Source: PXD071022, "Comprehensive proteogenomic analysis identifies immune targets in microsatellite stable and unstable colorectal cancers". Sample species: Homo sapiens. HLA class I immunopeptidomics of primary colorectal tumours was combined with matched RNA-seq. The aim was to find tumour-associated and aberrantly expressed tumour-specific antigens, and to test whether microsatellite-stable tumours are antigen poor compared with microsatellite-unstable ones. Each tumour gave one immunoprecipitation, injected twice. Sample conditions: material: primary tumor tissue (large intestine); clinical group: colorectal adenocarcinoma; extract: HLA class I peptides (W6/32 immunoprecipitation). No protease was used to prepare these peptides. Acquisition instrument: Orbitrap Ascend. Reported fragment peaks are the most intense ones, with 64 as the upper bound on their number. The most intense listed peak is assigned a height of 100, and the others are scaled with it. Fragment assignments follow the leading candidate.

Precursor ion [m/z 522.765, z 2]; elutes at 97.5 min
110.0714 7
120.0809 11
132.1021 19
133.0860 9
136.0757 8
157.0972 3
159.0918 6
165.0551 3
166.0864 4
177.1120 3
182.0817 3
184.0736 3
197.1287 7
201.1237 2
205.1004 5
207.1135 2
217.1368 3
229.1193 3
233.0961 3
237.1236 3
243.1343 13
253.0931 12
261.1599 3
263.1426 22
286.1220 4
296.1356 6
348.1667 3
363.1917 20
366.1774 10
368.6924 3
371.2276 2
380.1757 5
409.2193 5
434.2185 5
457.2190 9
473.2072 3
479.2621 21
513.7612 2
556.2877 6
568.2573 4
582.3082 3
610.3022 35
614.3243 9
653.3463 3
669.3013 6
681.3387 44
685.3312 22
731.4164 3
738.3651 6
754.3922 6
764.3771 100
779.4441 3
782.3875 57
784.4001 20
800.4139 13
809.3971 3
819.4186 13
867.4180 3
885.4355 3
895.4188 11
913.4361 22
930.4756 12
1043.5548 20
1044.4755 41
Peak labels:
132.1021: y1 +L
263.1426: y2 +M
253.0931: b2 +HD
366.1774: b3 +I
479.2621: b4 +L
610.3022: b5 +M
681.3387: b6 +A
782.3875: b7 +T
913.4361: b8 +M
457.2190: b8^2+
348.1667: b3-H2O
764.3771: b7-H2O
895.4188: b8-H2O
582.3082: a5
653.3463: a6
754.3922: a7
885.4355: a8
513.7612: precursor-H2O^2+
201.1237: internal DI-CO
205.1004: internal TM-CO
229.1193: internal DI
233.0961: internal TM
110.0714: H immonium
Best hit: HDILMATML (secure)
PTMs: none
Theoretical neutral mass: 1043.5144 Da
Matched intensity: 56%
Bonds covered: 7 of 8
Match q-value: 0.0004
Stretches of unproven order: H1-D2